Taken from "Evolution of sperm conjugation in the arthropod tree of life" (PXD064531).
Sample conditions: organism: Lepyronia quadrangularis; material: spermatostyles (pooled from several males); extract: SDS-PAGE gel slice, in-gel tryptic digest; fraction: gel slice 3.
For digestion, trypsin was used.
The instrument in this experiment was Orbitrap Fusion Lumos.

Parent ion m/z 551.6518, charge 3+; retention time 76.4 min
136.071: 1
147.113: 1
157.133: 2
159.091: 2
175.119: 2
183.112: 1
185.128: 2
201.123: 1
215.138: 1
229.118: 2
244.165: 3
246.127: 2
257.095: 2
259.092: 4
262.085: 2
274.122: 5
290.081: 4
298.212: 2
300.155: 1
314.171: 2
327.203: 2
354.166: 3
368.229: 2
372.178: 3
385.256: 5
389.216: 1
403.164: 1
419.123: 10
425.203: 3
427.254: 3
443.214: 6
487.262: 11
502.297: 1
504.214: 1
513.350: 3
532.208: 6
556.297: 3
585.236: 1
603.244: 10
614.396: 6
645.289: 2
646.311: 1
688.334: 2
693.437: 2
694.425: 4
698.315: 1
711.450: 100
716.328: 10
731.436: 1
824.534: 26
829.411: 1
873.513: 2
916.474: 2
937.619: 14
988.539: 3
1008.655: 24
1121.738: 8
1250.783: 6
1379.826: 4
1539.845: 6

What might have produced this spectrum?
IC[+57.0215]EEIAIIPTKPLR
Assignment confidence: 99%
Competing matches: none close

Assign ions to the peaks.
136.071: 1 [unknown]
147.113: 1 [unknown]
157.133: 2 [int. IA-CO]
159.091: 2 [unknown]
175.119: 2 [y1]
183.112: 1 [unknown]
185.128: 2 [int. IA]
201.123: 1 [unknown]
215.138: 1 [unknown]
229.118: 2 [unknown]
244.165: 3 [unknown]
246.127: 2 [a2]
257.095: 2 [unknown]
259.092: 4 [int. EE]
262.085: 2 [int. C[+57.0215]E-CO]
274.122: 5 [b2]
290.081: 4 [int. C[+57.0215]E]
298.212: 2 [int. IAI]
300.155: 1 [unknown]
314.171: 2 [int. EIA]
327.203: 2 [int. PTK]
354.166: 3 [int. EEI-H2O]
368.229: 2 [y3-NH3]
372.178: 3 [int. EEI]
385.256: 5 [y3]
389.216: 1 [unknown]
403.164: 1 [b3]
419.123: 10 [int. C[+57.0215]EE]
425.203: 3 [unknown]
427.254: 3 [int. EIAI]
443.214: 6 [int. EEIA]
487.262: 11 [unknown]
502.297: 1 [unknown]
504.214: 1 [a4]
513.350: 3 [y4]
532.208: 6 [b4]
556.297: 3 [unknown]
585.236: 1 [unknown]
603.244: 10 [unknown]
614.396: 6 [y5]
645.289: 2 [b5]
646.311: 1 [unknown]
688.334: 2 [a6]
693.437: 2 [y6-H2O]
694.425: 4 [y6-NH3]
698.315: 1 [b6-H2O]
711.450: 100 [y6]
716.328: 10 [b6]
731.436: 1 [unknown]
824.534: 26 [y7]
829.411: 1 [b7]
873.513: 2 [unknown]
916.474: 2 [unknown]
937.619: 14 [y8]
988.539: 3 [unknown]
1008.655: 24 [y9]
1121.738: 8 [y10]
1250.783: 6 [y11]
1379.826: 4 [y12]
1539.845: 6 [y13]